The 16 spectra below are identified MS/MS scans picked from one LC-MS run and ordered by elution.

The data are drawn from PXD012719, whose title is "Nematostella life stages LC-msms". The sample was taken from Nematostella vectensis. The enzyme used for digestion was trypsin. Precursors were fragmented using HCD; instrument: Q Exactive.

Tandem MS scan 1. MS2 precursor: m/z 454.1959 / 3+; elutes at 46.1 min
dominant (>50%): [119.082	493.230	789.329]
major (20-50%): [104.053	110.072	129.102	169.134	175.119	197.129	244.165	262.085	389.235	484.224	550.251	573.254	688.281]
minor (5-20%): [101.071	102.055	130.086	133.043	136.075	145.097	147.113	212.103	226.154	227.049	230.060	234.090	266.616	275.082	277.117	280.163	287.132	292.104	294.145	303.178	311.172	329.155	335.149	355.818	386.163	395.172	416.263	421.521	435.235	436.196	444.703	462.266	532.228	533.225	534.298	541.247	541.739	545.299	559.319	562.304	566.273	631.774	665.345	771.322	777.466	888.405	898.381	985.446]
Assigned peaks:
110.07	H immonium
133.04	C(cam) immonium
169.13	PV-CO internal
175.12	y1
197.13	PV internal
212.10	NP internal
234.09	a2
262.09	b2
275.08	C(+57.02)N internal
287.13	y4 2+
311.17	NPV internal
329.16	y8 3+
335.15	y2
386.16	y6-H2O 2+
395.17	y6 2+
436.20	y3
444.70	y7 2+
484.22	y8-H2O 2+
493.23	y8 2+
541.25	y9-H2O 2+
541.74	y9-NH3 2+
550.25	y9 2+
573.25	y4
688.28	y5
771.32	y6-H2O
789.33	y6
888.41	y7
985.45	y8
Peptide matches:
1) TC(+57.02)NPVTDHTC(+57.02)R - 99%

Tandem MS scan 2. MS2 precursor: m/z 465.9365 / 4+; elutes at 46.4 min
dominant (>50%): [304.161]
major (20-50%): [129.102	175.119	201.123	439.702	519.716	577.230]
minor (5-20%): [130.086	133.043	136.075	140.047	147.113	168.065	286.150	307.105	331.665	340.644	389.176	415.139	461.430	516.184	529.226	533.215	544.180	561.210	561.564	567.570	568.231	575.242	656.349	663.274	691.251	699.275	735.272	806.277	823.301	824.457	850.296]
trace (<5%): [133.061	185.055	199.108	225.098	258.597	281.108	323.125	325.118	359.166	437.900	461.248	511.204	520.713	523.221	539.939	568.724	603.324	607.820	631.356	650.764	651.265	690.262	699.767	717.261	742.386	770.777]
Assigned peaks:
133.04	a1
175.12	y1
281.11	b4 2+
286.15	y2-H2O
304.16	y2
331.67	y5 2+
359.17	DRS internal
389.18	y6 2+
415.14	b3-NH3
439.70	y7 2+
461.43	parent-H2O 4+
511.20	y8-NH3 2+
519.72	y8 2+
529.23	y12 3+
533.22	a4
544.18	b4-NH3
561.21	b4
567.57	y13 3+
577.23	y9 2+
650.76	y10 2+
651.27	y10 2+ isotope
690.26	b5-H2O
691.25	b5-NH3
770.78	b12-NH3 2+
806.28	b6-NH3
823.30	b6
Peptide matches:
1) C(+57.02)DREFDC(+57.02)TDRSDER - 99%

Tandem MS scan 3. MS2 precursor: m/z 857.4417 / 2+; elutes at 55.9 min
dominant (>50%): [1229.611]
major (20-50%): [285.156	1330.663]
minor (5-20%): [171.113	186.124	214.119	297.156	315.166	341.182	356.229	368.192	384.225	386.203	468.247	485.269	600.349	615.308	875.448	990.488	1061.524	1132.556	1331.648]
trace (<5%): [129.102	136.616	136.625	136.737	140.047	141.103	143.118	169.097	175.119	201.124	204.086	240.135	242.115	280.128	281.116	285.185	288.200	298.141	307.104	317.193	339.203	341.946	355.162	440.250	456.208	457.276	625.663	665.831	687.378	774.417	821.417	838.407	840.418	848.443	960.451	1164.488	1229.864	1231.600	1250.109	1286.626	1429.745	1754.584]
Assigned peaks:
141.10	PA-CO internal
143.12	a2
169.10	PA internal
171.11	b2
175.12	y1
186.12	VN-CO internal
201.12	VT internal
214.12	VN internal
240.14	PAA internal
285.16	b3
297.16	NVT-H2O internal
315.17	NVT internal
317.19	y3
341.18	TPAA internal
355.16	PAAD internal
356.23	a4
384.23	b4
456.21	PAADT internal
457.28	a5
468.25	b5-NH3
485.27	b5
600.35	y6
615.31	y13 2+
665.83	y14 2+
687.38	y7
774.42	y8
821.42	b9-H2O
848.44	parent-H2O 2+
875.45	y9
990.49	y10
1061.52	y11
1132.56	y12
1229.61	y13
1330.66	y14
1429.75	y15
Peptide matches:
1) AVNVTPAADTSSPSVAAR - 99%

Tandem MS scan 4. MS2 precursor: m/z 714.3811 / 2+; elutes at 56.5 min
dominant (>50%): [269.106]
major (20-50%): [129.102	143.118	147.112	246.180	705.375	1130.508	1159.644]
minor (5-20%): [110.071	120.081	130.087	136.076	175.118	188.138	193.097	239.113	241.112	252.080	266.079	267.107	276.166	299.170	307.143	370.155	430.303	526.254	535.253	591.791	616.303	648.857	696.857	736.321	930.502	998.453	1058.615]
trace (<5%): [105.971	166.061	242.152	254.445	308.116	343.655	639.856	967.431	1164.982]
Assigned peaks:
110.07	H immonium
129.10	y1-H2O
130.09	y1-NH3
147.11	y1
239.11	HT internal
241.11	a2
246.18	y2
269.11	b2
370.16	b3
430.30	y4
526.25	b9-H2O 2+
535.25	b9 2+
591.79	b10 2+
639.86	y11-H2O 2+
648.86	y11 2+
705.38	parent-H2O 2+
930.50	y8
998.45	b8
1058.62	y9
1159.64	y10
Peptide matches:
1) MHTKEELEALVK - 99%

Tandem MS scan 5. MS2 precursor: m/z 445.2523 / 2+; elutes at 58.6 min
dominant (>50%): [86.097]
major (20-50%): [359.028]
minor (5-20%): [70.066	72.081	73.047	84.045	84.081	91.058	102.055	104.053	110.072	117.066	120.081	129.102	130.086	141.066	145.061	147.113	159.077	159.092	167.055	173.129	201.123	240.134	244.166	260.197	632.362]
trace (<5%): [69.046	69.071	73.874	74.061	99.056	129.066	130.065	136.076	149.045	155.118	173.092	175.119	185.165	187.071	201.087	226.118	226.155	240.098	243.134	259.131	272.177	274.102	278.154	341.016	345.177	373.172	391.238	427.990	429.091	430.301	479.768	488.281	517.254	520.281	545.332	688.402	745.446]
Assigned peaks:
72.08	V immonium
84.08	K-NH3 immonium
86.10	L/I immonium
117.07	a2
129.10	y1-H2O
130.09	y1-NH3
145.06	b2
147.11	y1
159.08	DA-CO internal
173.13	SI-CO internal
187.07	DA internal
201.12	SI internal
240.13	b3-H2O
260.20	y2
274.10	SDA internal
345.18	b4
373.17	SDAV internal
430.30	y4
545.33	y5
632.36	y6
745.45	y7
Peptide matches:
1) GSISDAVLK - 99%

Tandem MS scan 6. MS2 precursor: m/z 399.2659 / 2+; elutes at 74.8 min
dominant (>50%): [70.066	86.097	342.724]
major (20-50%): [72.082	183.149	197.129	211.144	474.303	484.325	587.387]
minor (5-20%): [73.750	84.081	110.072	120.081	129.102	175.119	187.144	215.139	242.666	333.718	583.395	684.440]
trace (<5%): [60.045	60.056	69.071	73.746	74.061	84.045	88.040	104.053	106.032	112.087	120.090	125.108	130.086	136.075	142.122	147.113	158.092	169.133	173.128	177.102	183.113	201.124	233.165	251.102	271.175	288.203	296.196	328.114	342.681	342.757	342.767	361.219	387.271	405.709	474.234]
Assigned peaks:
70.07	P immonium
72.08	V immonium
74.06	T immonium
86.10	L/I immonium
112.09	R-NH3 immonium
158.09	y1-NH3
173.13	TV-CO internal
175.12	y1
183.11	TV-H2O internal
187.14	a2
197.13	b2-H2O
201.12	TV internal
215.14	b2
242.67	y4 2+
271.18	y2-NH3
288.20	y2
296.20	b3-H2O
333.72	y6-H2O 2+
342.72	y6 2+
387.27	y3
484.33	y4
583.40	y5
684.44	y6
Peptide matches:
1) LTVPVLR - 99%

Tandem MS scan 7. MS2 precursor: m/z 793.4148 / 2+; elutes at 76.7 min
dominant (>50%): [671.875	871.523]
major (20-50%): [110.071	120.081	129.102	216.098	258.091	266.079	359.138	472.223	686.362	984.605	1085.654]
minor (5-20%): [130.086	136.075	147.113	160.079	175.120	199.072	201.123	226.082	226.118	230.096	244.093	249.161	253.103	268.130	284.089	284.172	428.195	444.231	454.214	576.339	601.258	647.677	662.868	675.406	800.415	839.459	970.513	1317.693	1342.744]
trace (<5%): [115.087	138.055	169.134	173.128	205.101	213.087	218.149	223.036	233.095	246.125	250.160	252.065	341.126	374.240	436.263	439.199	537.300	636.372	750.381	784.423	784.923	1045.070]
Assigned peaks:
129.10	y1-H2O
130.09	y1-NH3
147.11	y1
201.12	y2-NH3
216.10	a2
218.15	y2
226.08	b2-H2O
230.10	PC(+57.02)-CO internal
244.09	b2
258.09	PC(+57.02) internal
341.13	PC(+57.02)T-H2O internal
359.14	PC(+57.02)T internal
436.26	y9 2+
472.22	PC(+57.02)TL internal
576.34	y6
662.87	y13-H2O 2+
671.88	y13 2+
675.41	y7
784.42	parent-H2O 2+
784.92	parent-H2O 2+ isotope
871.52	y9
984.61	y10
1085.65	y11
1342.74	y13
Peptide matches:
1) NEPC(+57.02)TLPVVASTVAK - 99%

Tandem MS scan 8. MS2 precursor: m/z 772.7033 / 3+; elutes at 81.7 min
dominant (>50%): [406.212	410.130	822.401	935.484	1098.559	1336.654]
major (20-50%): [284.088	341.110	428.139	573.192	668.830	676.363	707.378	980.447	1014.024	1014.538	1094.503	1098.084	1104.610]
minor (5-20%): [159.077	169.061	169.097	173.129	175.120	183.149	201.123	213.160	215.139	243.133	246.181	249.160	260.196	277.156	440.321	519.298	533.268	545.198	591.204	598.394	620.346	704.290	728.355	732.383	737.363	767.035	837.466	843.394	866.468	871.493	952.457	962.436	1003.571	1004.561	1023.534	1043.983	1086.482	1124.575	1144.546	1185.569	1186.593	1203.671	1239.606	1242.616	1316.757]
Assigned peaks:
175.12	y1
668.83	y12 2+
728.36	y13-H2O 2+
737.36	y13 2+
767.04	parent-NH3 3+
837.47	y7
843.39	b7
952.46	a8
962.44	y17 2+
980.45	b8
1023.53	y9
1043.98	y18 2+
1094.50	y19 2+
1124.58	y10
1239.61	y11
1336.65	y12
Peptide matches:
1) KTYESAYHPDTGETMFILGR - 99%

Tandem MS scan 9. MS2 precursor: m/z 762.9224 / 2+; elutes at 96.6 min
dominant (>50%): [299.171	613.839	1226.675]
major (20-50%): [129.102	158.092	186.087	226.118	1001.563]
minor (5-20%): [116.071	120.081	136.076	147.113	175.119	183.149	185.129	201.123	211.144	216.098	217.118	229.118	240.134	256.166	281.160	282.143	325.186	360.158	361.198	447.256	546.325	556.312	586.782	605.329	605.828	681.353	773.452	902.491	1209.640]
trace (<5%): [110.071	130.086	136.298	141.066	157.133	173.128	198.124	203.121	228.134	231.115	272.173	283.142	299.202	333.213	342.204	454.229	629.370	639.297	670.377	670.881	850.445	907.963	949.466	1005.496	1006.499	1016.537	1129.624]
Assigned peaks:
129.10	y1-H2O
130.09	y1-NH3
147.11	y1
157.13	AL-CO internal
158.09	a2
183.15	LP-CO internal
185.13	AL internal
186.09	b2
198.12	PQ-CO internal
201.12	VE-CO internal
211.14	LP internal
226.12	PQ internal
228.13	QV internal
229.12	VE internal
281.16	b3-H2O
282.14	b3-NH3
299.17	b3
325.19	PQV internal
333.21	y3
447.26	y4
454.23	PQVE internal
546.33	y5
556.31	y10-H2O 2+
613.84	y11 2+
670.38	y12 2+
670.88	y12 2+ isotope
681.35	PQVENI internal
773.45	y7
902.49	y8
1001.56	y9
1129.62	y10
1209.64	y11-NH3
1226.68	y11
Peptide matches:
1) NALPQVENIVNSVK - 99%

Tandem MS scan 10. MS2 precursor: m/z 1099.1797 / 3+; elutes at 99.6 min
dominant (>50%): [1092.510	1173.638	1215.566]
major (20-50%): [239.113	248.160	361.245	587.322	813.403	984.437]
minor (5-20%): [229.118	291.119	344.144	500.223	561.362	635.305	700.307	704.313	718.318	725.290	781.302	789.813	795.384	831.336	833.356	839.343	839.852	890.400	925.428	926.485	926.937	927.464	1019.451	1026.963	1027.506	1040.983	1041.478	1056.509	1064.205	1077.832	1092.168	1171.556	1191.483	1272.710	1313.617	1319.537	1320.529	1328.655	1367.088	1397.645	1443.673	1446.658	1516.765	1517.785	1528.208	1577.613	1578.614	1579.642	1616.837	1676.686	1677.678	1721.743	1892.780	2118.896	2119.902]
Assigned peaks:
229.12	b2
344.14	DDI internal
700.31	y6-H2O
718.32	y6
890.40	y8
925.43	y16 2+
926.94	b16 2+
984.44	b17 2+
1019.45	y9
1040.98	b18 2+
1056.51	b10
1215.57	y11
1328.66	y12
1443.67	y13
1446.66	b13
1721.74	y15
Peptide matches:
1) DLFASHNTGINFEKYDDIPVEATGQEC(+57.02)PK - 90%

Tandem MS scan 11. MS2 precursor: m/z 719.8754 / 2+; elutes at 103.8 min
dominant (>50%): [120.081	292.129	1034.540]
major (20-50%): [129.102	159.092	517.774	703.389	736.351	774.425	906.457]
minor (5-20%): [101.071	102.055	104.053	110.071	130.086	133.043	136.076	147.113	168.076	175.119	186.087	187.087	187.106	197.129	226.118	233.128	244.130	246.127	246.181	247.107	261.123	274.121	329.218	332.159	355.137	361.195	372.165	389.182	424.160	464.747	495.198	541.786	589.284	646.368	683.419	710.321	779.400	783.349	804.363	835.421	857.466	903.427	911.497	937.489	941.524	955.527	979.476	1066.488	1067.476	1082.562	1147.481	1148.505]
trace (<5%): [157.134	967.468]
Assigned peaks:
101.07	Q immonium
120.08	F immonium
136.08	Y immonium
175.12	y1
197.13	PV internal
226.12	AGP internal
233.13	PY-CO internal
261.12	PY internal
274.12	b3-H2O
292.13	b3
332.16	PYA internal
389.18	PYAG internal
517.77	y9 2+
646.37	y5
703.39	y6
774.43	y7
937.49	y8
1034.54	y9
Peptide matches:
1) SGFLPYAGPVFQR - 99%

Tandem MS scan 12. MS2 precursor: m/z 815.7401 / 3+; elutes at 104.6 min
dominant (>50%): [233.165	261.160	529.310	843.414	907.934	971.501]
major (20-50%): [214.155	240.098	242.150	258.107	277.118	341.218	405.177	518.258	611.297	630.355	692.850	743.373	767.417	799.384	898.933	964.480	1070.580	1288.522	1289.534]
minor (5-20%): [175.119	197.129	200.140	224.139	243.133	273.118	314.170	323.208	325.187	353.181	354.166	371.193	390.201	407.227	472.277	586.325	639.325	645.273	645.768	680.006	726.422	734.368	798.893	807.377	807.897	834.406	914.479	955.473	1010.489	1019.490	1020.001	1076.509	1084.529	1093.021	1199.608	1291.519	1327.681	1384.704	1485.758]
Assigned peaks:
175.12	y1
214.16	QL-CO internal
233.17	a2
240.10	EQ-H2O internal
242.15	QL internal
243.13	LE internal
258.11	EQ internal
261.16	b2
277.12	FE internal
314.17	LEA internal
353.18	EQL-H2O internal
371.19	EQL internal
390.20	b3
405.18	FEQ internal
518.26	b4
529.31	y5
630.36	y6
692.85	y13 2+
734.37	y14-H2O 2+
743.37	y14 2+
767.42	y7
798.89	y15-H2O 2+
799.38	y15-NH3 2+
807.90	y15 2+
834.41	y16-H2O 2+
843.41	y16 2+
898.93	y17-H2O 2+
907.93	y17 2+
914.48	y8
955.47	y18-H2O 2+
964.48	y18 2+
971.50	y9
1019.49	y19-H2O 2+
1020.00	y19-NH3 2+
1070.58	y10
1084.53	y20-NH3 2+
1093.02	y20 2+
1199.61	y11
1327.68	y12
1384.70	y13
1485.76	y14
Peptide matches:
1) LFEQLEAETGQEVGFHTPGSLR - 99%

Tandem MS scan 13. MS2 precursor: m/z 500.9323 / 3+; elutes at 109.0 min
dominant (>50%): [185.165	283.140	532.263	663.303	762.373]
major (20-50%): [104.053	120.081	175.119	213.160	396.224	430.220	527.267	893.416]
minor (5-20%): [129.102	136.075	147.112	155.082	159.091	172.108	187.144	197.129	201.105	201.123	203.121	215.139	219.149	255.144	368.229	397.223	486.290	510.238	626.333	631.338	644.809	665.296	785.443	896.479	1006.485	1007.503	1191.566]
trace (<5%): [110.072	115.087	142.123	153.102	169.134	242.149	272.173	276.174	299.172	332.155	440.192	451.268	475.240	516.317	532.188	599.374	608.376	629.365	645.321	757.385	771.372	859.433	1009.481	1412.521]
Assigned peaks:
104.05	M immonium
155.08	PG internal
159.09	W immonium
169.13	VP-CO internal
175.12	y1
185.17	a2
197.13	VP internal
213.16	b2
242.15	QL internal
283.14	PGQ internal
299.17	GQL internal
332.16	y5 2+
396.22	PGQL internal
475.24	y3
527.27	PGQLM internal
532.26	y4
608.38	b6
626.33	PGQLMV internal
644.81	y11 2+
663.30	y5
762.37	y6
893.42	y7
1006.49	y8
1191.57	y10
Peptide matches:
1) LVPGQLMVMGNWR - 99%

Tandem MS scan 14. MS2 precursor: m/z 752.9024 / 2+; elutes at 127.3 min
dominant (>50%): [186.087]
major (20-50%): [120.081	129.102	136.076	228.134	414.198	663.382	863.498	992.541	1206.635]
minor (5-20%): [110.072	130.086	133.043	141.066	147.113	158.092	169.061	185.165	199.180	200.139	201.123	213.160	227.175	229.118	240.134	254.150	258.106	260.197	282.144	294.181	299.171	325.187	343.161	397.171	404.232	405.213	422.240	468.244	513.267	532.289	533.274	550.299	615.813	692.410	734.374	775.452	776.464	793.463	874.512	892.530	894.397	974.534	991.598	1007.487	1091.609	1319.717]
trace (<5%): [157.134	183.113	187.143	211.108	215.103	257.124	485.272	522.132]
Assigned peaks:
120.08	F immonium
129.10	y1-H2O
130.09	y1-NH3
147.11	y1
158.09	a2
169.06	b2-NH3
183.11	SL-H2O internal
186.09	b2
199.18	LL-CO internal
200.14	NL-CO internal
201.12	SL internal
215.10	DV internal
227.18	LL internal
228.13	NL internal
229.12	LD internal
257.12	QQ internal
282.14	b3-NH3
294.18	y2
299.17	b3
343.16	NLD internal
397.17	b4-NH3
404.23	y3-H2O
405.21	y3-NH3
414.20	b4
422.24	y3
485.27	a5
513.27	b5
532.29	y4-H2O
533.27	y4-NH3
550.30	y4
663.38	y5
776.46	y6
863.50	y7
974.53	y8-H2O
992.54	y8
1091.61	y9
1206.64	y10
1319.72	y11
Peptide matches:
1) ANLDVESLLQQFK - 99%

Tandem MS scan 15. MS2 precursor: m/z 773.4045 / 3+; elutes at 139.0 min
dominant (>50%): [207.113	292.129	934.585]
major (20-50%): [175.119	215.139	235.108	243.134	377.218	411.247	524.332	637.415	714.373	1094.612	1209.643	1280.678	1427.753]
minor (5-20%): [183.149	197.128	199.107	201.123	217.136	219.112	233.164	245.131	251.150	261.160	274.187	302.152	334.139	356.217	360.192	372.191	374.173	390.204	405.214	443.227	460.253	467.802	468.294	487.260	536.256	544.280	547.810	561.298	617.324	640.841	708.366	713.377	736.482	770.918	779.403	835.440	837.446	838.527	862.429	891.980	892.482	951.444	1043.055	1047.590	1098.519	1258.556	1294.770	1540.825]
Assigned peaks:
175.12	y1
199.11	PT internal
201.12	TV internal
207.11	a2
215.14	LE-CO internal
217.14	LM-CO internal
219.11	FA internal
233.16	LF-CO internal
235.11	b2
243.13	LE internal
245.13	LM internal
251.15	LH internal
261.16	LF internal
274.19	y2
292.13	b3
302.15	GLM internal
334.14	FAD internal
356.22	LEL internal
372.19	ELF-H2O internal
374.17	MLE internal
377.22	a4
390.20	ELF internal
405.21	b4
411.25	y3
487.26	LMLE internal
524.33	y4
536.26	b5
547.81	y9 2+
637.42	y5
640.84	y11 2+
714.37	y12 2+
736.48	y6
770.92	y13 2+
835.44	y14 2+
891.98	y15 2+
892.48	y15 2+ isotope
934.59	y8
1094.61	y9
1209.64	y10
1280.68	y11
1427.75	y12
1540.83	y13
Peptide matches:
1) AYGLMLELFADC(+57.02)PTVLLHVR - 99%

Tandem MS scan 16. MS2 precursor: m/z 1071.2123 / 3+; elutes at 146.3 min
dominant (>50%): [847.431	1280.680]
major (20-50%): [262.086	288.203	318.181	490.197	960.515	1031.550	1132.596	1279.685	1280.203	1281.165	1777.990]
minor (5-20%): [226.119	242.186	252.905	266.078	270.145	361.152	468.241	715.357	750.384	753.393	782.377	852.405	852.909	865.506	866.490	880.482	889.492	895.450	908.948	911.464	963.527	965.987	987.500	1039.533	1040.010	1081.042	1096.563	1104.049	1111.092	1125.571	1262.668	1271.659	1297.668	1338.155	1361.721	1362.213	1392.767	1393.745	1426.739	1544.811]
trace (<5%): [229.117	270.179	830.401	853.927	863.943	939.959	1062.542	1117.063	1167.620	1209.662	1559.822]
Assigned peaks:
262.09	b2
361.15	b3
490.20	b4
753.39	y7
866.49	y8
880.48	y16-H2O 2+
889.49	y16 2+
963.53	y9
1111.09	y19 2+
1167.62	y20 2+
1271.66	y22-NH3 2+
1280.20	y22 2+
1361.72	y23 2+
1362.21	y23 2+ isotope
1777.99	y16
Peptide matches:
1) TC(+57.02)VEYPQLEWQPLLDTFKPLPFAGFSK - 90%